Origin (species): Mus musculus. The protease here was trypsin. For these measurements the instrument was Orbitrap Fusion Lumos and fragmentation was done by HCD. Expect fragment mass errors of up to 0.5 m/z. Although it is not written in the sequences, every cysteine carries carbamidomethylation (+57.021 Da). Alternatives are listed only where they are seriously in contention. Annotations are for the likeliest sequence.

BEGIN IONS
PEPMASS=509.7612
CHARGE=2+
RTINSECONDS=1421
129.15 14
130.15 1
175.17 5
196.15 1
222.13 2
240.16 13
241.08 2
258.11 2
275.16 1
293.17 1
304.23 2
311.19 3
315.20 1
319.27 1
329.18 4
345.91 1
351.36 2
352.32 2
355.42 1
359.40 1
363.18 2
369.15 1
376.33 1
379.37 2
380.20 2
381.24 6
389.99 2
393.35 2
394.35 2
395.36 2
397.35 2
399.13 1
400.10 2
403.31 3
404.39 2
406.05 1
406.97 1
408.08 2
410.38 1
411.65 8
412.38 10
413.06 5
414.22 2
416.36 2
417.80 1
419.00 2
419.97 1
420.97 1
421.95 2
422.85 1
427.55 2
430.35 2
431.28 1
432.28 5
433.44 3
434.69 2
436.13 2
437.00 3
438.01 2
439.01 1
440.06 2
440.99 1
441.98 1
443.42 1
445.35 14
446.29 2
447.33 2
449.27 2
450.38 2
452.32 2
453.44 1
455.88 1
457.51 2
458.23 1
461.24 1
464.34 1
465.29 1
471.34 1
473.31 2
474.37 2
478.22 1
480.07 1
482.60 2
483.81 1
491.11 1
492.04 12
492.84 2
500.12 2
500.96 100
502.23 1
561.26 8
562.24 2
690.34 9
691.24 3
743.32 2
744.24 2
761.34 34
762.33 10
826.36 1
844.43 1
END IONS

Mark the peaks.
* 175.17 = y1
* 304.23 = y2
* 432.28 = y3
* 561.26 = y4
* 690.34 = y5
* 761.34 = y6
* 381.24 = y6(2+)
* 445.35 = y7(2+)
* 329.18 = b3
* 743.32 = y6-18
* 240.16 = b2-18
* 311.19 = b3-18
* 500.96 = prec-18(2+)
* 562.24 = y4 M+1
* 691.24 = y5 M+1
* 762.33 = y6 M+1

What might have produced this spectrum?
EKAEEKER [99%]

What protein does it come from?
Leucine-rich repeat-containing protein 59 (Lrrc59, Q922Q8), residues 191 to 198.

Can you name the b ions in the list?
b3.

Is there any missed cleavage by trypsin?
Cleavage was missed after K2 and K6, for a total of 2.